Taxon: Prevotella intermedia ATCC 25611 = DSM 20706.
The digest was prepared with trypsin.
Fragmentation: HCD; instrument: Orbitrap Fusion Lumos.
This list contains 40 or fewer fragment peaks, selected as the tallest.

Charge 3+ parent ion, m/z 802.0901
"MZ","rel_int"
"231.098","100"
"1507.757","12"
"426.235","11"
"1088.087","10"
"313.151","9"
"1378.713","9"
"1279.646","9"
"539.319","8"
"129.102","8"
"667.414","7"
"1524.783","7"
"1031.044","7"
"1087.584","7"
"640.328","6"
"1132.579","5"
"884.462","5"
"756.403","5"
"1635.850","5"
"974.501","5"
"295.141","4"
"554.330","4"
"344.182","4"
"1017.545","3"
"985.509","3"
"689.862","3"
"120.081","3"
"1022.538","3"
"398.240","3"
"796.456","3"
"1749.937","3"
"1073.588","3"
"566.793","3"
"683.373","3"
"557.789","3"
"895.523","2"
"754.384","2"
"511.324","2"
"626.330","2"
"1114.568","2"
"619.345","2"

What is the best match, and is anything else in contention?
KFLTEHGATFFVEKPSQLLPD
Reliability: high

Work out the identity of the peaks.
231.098: y2 | 1507.757: b13 | 426.235: PSQL internal | 1088.087: b19^2 iso1 | 313.151: PSQ internal | 1378.713: b12 | 1279.646: b11 | 539.319: PSQLL internal | 1031.044: b18^2 | 1087.584: b19^2 | 640.328: b11^2 | 1132.579: b10 | 884.462: b8 | 756.403: b6 | 1635.850: b14 | 974.501: b17^2 | 295.141: PSQ-18 internal | 344.182: y3 | 985.509: b9 | 689.862: b12^2 | 120.081: Imm-F | 1022.538: b18-17^2 | 566.793: b10^2 | 557.789: b10-18^2 | 754.384: b13^2 | 1114.568: b10-18 | 619.345: b5

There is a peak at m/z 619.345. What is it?
The peak at m/z 619.345 belongs to b5, i.e. the first 5 residues (KFLTE), charge 1+.

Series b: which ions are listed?
b5, b6, b8, b9, b10, b11, b12, b13, b14, b17, b18 and b19.

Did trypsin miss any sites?
1 left uncut: after K1.